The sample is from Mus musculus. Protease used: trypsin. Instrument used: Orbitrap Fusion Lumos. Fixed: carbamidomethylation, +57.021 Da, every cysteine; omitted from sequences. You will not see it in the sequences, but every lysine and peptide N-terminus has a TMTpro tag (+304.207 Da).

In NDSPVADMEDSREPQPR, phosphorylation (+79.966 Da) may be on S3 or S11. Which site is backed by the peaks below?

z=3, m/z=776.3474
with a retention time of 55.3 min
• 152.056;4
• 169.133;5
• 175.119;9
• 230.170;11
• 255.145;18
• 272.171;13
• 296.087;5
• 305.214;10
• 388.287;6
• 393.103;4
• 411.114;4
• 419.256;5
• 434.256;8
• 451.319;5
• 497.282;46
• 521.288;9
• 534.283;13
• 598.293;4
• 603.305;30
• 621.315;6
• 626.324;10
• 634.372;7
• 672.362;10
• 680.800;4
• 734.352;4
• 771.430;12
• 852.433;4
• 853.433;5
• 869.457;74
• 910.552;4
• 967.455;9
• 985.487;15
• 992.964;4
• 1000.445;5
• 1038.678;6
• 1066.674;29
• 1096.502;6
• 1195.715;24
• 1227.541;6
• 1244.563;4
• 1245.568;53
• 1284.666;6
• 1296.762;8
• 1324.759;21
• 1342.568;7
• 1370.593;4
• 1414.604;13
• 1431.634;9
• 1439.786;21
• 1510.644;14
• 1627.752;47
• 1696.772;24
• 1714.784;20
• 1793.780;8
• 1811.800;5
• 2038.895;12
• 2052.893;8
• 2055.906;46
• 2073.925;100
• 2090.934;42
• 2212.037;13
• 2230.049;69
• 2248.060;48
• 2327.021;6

The ion evidence from y7 at 869.457 and y10 at 1244.563 matches a modified S3 and not a modification on S11. site: S3 | peptide: NDS(ph)PVADMEDSREPQPR.

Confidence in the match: 99%
Fragment assignments: [(175.119, "y1"), (272.171, "y2"), (497.282, "y4"), (626.324, "y5"), (869.457, "y7"), (1244.563, "y10"), (419.256, "b1"), (534.283, "b2"), (255.145, "y2-NH3"), (852.433, "y7-NH3"), (967.455, "y8-NH3"), (1096.502, "y9-NH3"), (1227.541, "y10-NH3"), (1342.568, "y11-NH3"), (603.305, "b3-H3PO4"), (985.487, "b7-H3PO4"), (1245.568, "b9-H3PO4"), (2327.021, "precursor"), (305.214, "whole tag"), (853.433, "y7-NH3 iso1")]